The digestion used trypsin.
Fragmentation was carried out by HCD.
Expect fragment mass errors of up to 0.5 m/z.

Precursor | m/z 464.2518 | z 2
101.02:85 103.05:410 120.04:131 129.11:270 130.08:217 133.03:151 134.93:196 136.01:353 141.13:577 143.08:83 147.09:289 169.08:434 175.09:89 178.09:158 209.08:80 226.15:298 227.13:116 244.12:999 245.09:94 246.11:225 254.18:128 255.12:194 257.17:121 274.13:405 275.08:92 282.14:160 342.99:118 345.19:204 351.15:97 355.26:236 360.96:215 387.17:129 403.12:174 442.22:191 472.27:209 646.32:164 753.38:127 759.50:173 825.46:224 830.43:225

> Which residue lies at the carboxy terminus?
Lysine (K).

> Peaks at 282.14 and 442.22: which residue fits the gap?
Gap 160.08: cysteine (C) with carbamidomethylation, residue mass 160.03.

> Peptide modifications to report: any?
Yep: carbamidomethylation on C4.

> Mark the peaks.
- 147.09: y1
- 244.12: y2
- 646.32: y5
- 759.50: y6
- 830.43: y7
- 169.08: b2
- 282.14: b3
- 442.22: b4
- 129.11: y1-H2O
- 226.15: y2-H2O
- 141.13: a2
- 254.18: a3
- 753.38: a7

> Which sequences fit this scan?
PALC[Carbamidomethyl]LEPK
Reliability: 99%

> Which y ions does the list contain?
y1, y2, y5, y6 and y7.

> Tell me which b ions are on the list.
b2, b3 and b4.

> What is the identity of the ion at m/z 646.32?
m/z 646.32 is y5: the last 5 residues (CLEPK), charge 1+.

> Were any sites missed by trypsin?
Missed sites: 0.